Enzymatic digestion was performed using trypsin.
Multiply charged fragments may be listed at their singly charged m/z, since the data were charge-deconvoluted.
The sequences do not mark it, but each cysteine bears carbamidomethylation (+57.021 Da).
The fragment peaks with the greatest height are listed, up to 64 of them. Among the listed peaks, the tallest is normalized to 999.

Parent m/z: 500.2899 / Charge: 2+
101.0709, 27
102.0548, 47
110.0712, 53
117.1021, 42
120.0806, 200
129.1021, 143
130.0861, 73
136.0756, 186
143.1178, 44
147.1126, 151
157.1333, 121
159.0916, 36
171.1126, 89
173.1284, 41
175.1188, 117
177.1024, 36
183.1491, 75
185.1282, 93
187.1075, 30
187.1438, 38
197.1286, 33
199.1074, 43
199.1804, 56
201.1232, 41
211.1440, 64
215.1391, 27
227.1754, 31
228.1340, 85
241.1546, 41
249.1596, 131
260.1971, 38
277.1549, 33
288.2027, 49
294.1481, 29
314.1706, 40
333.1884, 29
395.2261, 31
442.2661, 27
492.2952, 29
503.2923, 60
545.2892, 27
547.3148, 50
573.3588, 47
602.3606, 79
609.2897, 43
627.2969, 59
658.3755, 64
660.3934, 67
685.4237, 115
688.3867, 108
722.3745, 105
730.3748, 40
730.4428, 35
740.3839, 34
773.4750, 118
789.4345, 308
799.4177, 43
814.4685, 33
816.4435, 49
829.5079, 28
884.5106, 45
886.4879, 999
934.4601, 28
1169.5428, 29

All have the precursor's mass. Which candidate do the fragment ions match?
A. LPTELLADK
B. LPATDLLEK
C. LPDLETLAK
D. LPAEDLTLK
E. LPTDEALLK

Candidate E.

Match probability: 0.99
Identified fragments: immonium E 102.05; y1-H2O+ 129.10; y1-NH3+ 130.09; y1+ 147.11; int AL-CO 157.13; int PT-CO 171.11; a2+ 183.15; int AL 185.13; int PT 199.11; int LL-CO 199.18; b2+ 211.14; int LL 227.18; y2+ 260.20; int EAL 314.17; y5+ 573.36; b6-H2O+ 609.29; b6+ 627.30; y6+ 688.39; b7-H2O+ 722.37; b7+ 740.38; y7+ 789.43; y8+ 886.49